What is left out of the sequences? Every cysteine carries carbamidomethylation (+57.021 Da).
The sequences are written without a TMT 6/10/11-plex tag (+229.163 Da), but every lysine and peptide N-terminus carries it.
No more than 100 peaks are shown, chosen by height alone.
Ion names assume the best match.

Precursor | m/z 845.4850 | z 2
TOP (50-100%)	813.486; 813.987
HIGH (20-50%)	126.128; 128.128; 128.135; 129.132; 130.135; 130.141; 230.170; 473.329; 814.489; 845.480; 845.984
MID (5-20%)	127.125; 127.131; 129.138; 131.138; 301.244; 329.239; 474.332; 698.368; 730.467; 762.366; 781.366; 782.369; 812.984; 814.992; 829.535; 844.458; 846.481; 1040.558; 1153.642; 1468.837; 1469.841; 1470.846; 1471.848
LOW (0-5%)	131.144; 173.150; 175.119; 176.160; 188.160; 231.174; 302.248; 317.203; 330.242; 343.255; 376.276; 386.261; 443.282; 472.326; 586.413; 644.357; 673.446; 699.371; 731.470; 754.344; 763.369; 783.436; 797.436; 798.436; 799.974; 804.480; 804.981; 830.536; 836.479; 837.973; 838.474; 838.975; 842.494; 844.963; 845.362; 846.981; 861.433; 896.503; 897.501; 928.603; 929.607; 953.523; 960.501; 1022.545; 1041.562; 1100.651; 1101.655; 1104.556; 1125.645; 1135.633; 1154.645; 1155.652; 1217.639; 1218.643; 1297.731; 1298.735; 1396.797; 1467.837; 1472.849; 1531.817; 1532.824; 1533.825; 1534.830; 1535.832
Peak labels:
m/z 126.13: reporter ion
m/z 127.13: reporter ion
m/z 127.13: reporter ion
m/z 128.13: reporter ion
m/z 128.14: reporter ion
m/z 129.13: reporter ion
m/z 129.14: reporter ion
m/z 130.14: reporter ion
m/z 130.14: reporter ion
m/z 131.14: reporter ion
m/z 131.14: reporter ion
m/z 230.17: cleaved tag
m/z 231.17: cleaved tag isotope
m/z 301.24: a(1)
m/z 302.25: a(1) isotope
m/z 329.24: b(1)
m/z 330.24: b(1) isotope
m/z 376.28: y(1)
m/z 386.26: b(2)
m/z 443.28: b(3)
m/z 473.33: y(2)
m/z 474.33: y(2) isotope
m/z 586.41: y(3)
m/z 673.45: y(4)
m/z 698.37: b(6)-CH4SO
m/z 699.37: b(6)-CH4SO isotope
m/z 730.47: y(5)
m/z 731.47: y(5) isotope
m/z 762.37: b(6)
m/z 763.37: b(6) isotope
m/z 797.44: b(7)-CH4SO
m/z 798.44: b(7)-CH4SO isotope
m/z 813.49: parent-CH4SO^2+
m/z 813.99: parent-CH4SO^2+ isotope
m/z 814.49: parent-CH4SO^2+ 2nd isotope
m/z 814.99: parent-CH4SO^2+ 3rd isotope
m/z 829.54: y(6)
m/z 830.54: y(6) isotope
m/z 836.48: parent-H2O^2+
m/z 845.48: parent^2+
m/z 845.98: parent^2+ isotope
m/z 846.48: parent^2+ 2nd isotope
m/z 846.98: parent^2+ 3rd isotope
m/z 861.43: b(7)
m/z 896.50: b(8)-CH4SO
m/z 897.50: b(8)-CH4SO isotope
m/z 928.60: y(7)
m/z 929.61: y(7) isotope
m/z 953.52: b(9)-CH4SO
m/z 960.50: b(8)
m/z 1040.56: b(10)-CH4SO
m/z 1041.56: b(10)-CH4SO isotope
m/z 1100.65: y(9)
m/z 1101.66: y(9) isotope
m/z 1104.56: b(10)
m/z 1153.64: b(11)-CH4SO
m/z 1154.65: b(11)-CH4SO isotope
m/z 1155.65: b(11)-CH4SO 2nd isotope
m/z 1217.64: b(11)
m/z 1218.64: b(11) isotope
m/z 1297.73: y(12)-CH4SO
m/z 1298.74: y(12)-CH4SO isotope
Best hit: VGGM(ox)GDVVGSLPK
Probability: 99%
Modified residues: oxidation on M4 | Molecular formula: C68[13C]8H130N16[15N]2O22S | Monoisotopic mass: 1688.9537 Da | Precursor error: +1.0 ppm | Share of listed intensity explained: 85% | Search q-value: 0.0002 | Precursor neutral mass: 1688.955 Da

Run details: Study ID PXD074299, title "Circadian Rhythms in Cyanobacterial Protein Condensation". Taxonomy: Synechococcus elongatus PCC 7942 = FACHB-805. Experimental condition: strain: PCC 7942; time: dusk; extract: insoluble pellet fraction. For digestion, trypsin was used. The peptide ions were fragmented by HCD; the mass spectrometer was Orbitrap Fusion Lumos.